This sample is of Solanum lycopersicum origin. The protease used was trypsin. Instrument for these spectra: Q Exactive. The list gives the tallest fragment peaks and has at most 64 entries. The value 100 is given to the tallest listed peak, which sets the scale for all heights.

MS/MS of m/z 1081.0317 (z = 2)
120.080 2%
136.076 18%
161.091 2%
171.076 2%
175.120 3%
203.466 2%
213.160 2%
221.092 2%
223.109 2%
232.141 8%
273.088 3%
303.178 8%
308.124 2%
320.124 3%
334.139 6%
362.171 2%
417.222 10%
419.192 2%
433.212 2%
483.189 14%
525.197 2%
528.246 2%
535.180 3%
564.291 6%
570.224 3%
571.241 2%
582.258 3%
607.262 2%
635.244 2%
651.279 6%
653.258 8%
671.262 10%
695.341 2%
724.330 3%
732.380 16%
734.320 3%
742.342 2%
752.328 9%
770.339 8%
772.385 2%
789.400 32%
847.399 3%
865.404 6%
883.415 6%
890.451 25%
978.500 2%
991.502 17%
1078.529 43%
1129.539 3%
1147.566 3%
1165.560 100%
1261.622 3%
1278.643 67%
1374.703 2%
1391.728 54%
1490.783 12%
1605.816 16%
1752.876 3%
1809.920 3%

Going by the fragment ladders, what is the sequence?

The precursor, m/z 1081.0317 with charge state 2+, has neutral mass 2160.049 Da.

We read the y series from the C-terminus, starting from water plus a proton (19.018):
y1 175.120: +156.102 = R
y2 232.141: +57.021 = G
y3 303.178: +71.037 = A
y4 417.222: +114.044 = N
y5 564.291: +147.069 = F
y7 732.380: +168.089 = a gap consistent with A + P
y8 789.400: +57.020 = G
y9 890.451: +101.051 = T
y10 991.502: +101.051 = T
y11 1078.529: +87.027 = S
y12 1165.560: +87.031 = S
y13 1278.643: +113.083 = L/I
y14 1391.728: +113.085 = L/I
y15 1490.783: +99.055 = V
y16 1605.816: +115.033 = D
y17 1752.876: +147.060 = F
Last y -> MH+ (whole peptide): 408.18 = a gap, left open

b ions in order from the N-terminus, measured from a proton (1.007):
b? 671.262: +670.255 = a gap, left open
b? 770.339: +99.077 = V
b? 883.415: +113.076 = L/I

So far the sequence reads [408.18 Da]FDVLLSSTTG[168.089 Da]FNAGR, with masses in place of the unread parts. Leu and Ile weigh the same, so both are written L.

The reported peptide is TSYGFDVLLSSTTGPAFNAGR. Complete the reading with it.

The gap of 408.18 is TSYG, calculated 408.164.
The gap of 168.089 is PA, calculated 168.090.
Total: 2160.049 Da calculated, 2160.049 Da from the precursor.

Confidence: confident
Assigned peaks: 1165.560 (y12) | 1278.643 (y13) | 1391.728 (y14) | 1078.529 (y11) | 789.400 (y8) | 890.451 (y9) | 136.076 (immonium Y) | 991.502 (y10) | 732.380 (y7) | 1605.816 (y16) | 483.189 (int(YGFD)) | 1490.783 (y15) | 417.222 (y4) | 671.262 (b6) | 752.328 (b7-H2O) | 232.141 (y2) | 303.178 (y3) | 653.258 (b6-H2O) | 770.339 (b7) | 564.291 (y5) | 883.415 (b8) | 334.139 (b3-H2O) | 865.404 (b8-H2O) | 175.120 (y1) | 320.124 (int(GFD)) | 1752.876 (y17) | 1809.920 (y18) | 1147.566 (y12-H2O) | 1261.622 (y13-NH3) | 978.500 (b9-H2O) | 221.092 (int(YG)) | 419.192 (int(GFDV)) | 308.124 (int(SYG)) | 1374.703 (y14-NH3) | 120.080 (immonium F) | 772.385 (y8-NH3) | 742.342 (a7) | 213.160 (int(VL)) | 362.171 (int(FDV)) | 171.076 (b2-H2O) | 161.091 (a2)